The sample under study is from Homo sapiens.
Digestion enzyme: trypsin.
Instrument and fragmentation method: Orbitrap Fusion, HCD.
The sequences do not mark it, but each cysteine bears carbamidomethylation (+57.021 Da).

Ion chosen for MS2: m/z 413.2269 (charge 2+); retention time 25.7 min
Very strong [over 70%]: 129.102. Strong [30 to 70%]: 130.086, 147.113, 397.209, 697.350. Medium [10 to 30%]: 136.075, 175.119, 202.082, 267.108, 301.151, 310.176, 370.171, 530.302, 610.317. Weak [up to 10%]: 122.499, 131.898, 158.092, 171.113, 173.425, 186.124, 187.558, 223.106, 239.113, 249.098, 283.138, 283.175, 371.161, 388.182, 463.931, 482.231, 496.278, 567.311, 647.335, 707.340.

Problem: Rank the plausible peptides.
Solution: KSNVSYK
Probability correct: 0.99

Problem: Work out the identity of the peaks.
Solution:
129.102 → y1-H2O
697.350 → y6
397.209 → y3
147.113 → y1
130.086 → y1-NH3
202.082 → int(SN)
136.075 → immonium Y
301.151 → int(SNV)
310.176 → y2
610.317 → y5
283.138 → int(SNV-H2O)
388.182 → int(SNVS)
496.278 → y4

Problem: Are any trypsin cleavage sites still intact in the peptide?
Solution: Yes, 1: after K1.

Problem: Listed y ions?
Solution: y1, y2, y3, y4, y5 and y6.

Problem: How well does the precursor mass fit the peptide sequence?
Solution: The calculated value is m/z 413.2269, and the resulting error is 0.0 ppm.